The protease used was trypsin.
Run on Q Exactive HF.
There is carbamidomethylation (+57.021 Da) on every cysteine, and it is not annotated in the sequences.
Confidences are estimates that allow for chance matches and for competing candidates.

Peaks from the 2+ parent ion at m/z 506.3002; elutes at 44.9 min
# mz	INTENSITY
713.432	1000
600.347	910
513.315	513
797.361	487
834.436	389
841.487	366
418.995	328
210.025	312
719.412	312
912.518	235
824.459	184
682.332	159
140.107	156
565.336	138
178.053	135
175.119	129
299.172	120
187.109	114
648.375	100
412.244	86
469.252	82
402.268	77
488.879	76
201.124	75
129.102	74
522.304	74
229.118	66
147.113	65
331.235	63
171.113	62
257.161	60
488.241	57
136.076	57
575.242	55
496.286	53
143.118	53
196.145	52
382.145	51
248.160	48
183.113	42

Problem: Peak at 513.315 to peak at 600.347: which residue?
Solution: gap=87.032; residue=serine (S); residue mass=87.032

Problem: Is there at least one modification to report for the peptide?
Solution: Negative.

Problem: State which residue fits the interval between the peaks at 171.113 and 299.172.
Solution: Here the gap is 128.059, a match for glutamine (Q) with its residue mass of 128.059.

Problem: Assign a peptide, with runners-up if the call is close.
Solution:
1. VAQLSPLQR, very high

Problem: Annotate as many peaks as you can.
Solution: y6 at 713.43; y5 at 600.35; y4 at 513.32; y7 at 841.49; y7-NH3 at 824.46; y1 at 175.12; b3 at 299.17; y7-H2O(2+) at 412.24; int(LS) at 201.12; b2 at 171.11; y4(2+) at 257.16; y4-NH3 at 496.29; a2 at 143.12; int(LS-H2O) at 183.11

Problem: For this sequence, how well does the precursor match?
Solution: Calculated m/z 506.3009 implies an error of -1.4 ppm.